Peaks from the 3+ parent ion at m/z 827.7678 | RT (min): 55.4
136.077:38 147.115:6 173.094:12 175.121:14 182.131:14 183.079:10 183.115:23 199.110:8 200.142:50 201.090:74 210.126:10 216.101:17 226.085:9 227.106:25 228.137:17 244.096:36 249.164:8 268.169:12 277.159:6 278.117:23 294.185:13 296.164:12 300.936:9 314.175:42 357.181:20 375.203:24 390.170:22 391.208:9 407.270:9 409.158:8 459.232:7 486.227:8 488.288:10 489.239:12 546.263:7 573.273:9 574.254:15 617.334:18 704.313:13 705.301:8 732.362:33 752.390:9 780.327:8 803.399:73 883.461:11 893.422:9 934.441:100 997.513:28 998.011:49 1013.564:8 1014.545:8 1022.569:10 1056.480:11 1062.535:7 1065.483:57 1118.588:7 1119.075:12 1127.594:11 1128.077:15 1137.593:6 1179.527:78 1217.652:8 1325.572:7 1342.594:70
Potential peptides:
  QVPEYVLSANYGFGGHNAAVIFK (strong)
Modifications: none
Molecular formula: C116H169N29O32
Explained intensity: 14%
Bonds covered: 7 of 22
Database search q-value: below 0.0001
Residues the ladder does not order: Q1-V2, P3-V6, L7-Y11, G12-F13, G14-V20
Matched peaks: 136.08 is immonium Y, 147.12 is y1, 200.14 is a2, 210.13 is b2-H2O, 228.14 is b2, 277.16 is y2-NH3, 294.19 is y2, 407.27 is y3, 883.46 is y17²⁺, 1013.56 is y10, 1119.08 is y21-NH3²⁺, 1217.65 is y12
Likely co-fragmented peptide: EAIYNMMADEIAER, charge 2, m/z 828.38; its peaks: 175.12 is y1, 201.09 is b2, 314.18 is b3, 375.20 is y3, 488.29 is y4, 617.33 is y5, 732.36 is y6, 803.40 is y7, 934.44 is y8, 1065.48 is y9, 1179.53 is y10, 1342.59 is y11

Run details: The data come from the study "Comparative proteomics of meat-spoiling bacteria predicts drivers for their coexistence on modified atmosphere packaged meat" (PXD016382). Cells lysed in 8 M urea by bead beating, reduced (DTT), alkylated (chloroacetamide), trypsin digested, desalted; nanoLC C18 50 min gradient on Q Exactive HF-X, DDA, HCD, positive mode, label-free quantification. Sample details: material: bacterial cells; medium: meat simulation medium; time: exponential growth phase. The digestion used trypsin. Spectra were acquired by HCD fragmentation; the instrument was Q Exactive HF-X.